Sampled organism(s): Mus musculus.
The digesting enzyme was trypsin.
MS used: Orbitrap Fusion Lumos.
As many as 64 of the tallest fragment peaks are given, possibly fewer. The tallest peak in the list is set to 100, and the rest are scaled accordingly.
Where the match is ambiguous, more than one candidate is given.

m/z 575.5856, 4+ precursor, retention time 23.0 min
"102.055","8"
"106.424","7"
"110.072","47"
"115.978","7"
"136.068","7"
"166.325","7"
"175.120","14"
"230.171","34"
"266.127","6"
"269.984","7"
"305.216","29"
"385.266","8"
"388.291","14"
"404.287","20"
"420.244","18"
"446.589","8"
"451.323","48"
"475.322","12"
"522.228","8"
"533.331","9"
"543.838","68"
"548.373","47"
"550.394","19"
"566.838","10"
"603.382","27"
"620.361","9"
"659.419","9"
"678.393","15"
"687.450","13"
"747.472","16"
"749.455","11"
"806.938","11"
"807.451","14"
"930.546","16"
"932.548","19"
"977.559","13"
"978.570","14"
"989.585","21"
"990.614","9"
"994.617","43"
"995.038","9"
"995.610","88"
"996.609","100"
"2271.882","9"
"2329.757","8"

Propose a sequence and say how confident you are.
(tmtpro)-DLSSSEK(tmtpro)QEHVK(tmtpro) - 0.99

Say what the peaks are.
imm E 102.06; imm H 110.07; whole tag 305.22; b_1 420.24; y_1 451.32; b_2 533.33; y_2 550.39; b_3 620.36; b_7++ 678.39; y_3 687.45; b_9++ 806.94

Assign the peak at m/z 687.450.
At m/z 687.450: y_3, corresponding to the last 3 residues (HVK), charge 1+.

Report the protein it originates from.
Dynactin subunit 1 (Dctn1, O08788), residues 379 to 390.

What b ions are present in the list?
b1, b2, b3, b7 and b9.